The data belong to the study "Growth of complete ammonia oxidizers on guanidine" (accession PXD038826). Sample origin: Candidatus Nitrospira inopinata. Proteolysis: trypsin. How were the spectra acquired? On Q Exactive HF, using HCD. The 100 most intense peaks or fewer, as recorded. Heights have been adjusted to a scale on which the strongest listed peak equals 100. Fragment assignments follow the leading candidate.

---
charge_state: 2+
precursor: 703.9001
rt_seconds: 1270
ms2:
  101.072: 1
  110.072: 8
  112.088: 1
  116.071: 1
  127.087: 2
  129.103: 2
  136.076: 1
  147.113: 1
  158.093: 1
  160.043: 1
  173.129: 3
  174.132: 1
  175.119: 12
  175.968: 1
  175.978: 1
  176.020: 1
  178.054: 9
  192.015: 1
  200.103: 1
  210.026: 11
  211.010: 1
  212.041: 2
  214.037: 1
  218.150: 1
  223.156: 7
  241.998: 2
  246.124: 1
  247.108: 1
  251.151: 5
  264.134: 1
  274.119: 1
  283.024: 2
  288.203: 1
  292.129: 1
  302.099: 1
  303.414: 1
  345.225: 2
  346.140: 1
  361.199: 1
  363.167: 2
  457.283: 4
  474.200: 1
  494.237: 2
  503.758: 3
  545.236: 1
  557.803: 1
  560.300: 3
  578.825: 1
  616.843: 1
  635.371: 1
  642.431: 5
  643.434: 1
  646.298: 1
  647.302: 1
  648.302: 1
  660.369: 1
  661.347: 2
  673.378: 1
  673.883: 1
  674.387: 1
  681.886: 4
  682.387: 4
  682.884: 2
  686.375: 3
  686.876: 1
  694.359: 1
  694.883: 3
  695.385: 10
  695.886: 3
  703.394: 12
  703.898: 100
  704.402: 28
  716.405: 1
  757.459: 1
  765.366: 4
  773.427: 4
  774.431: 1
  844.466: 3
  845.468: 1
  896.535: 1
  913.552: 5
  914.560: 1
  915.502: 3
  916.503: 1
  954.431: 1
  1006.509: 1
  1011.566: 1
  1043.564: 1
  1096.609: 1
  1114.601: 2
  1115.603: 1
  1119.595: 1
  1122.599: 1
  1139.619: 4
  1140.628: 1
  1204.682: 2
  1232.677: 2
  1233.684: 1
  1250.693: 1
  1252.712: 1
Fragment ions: precursor++ = 703.898, precursor++ iso1 = 704.402, y1 = 175.119, precursor-NH3++ = 695.385, imm. H = 110.072, a2 = 223.156, y5 = 642.431, b2 = 251.151, y7 = 913.552, y7++ = 457.283, b6 = 765.366, y9-NH3 = 1139.619, b9++ = 560.300, b8++ = 503.758, precursor-NH3++ iso1 = 695.886, b10 = 1232.677, b4 = 494.237, a10 = 1204.682, y6 = 757.459, y10-NH3 = 1252.712, y10++ = 635.371, y9++ = 578.825, imm. R-NH3 = 112.088, y2 = 288.203, b8 = 1006.509, b9 = 1119.595, b3-H2O = 361.199, y7 iso1 = 914.560, y1-NH3 = 158.093, imm. Q = 101.072, y8-NH3 = 1011.566, y7-NH3 = 896.535, b10++ = 616.843, y9-NH3 iso1 = 1140.628, b10 iso1 = 1233.684, y5 iso1 = 643.434
Peptide call: HIQDRDLQLLR - 99%
Calculated monoisotopic mass: 1405.7790 Da
Bonds covered: 8 of 10
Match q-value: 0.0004
Protein: Pyridoxine 5'-phosphate synthase (pdxJ, A0A0S4KTP9)
Position in protein: 50-60
Organism: Candidatus Nitrospira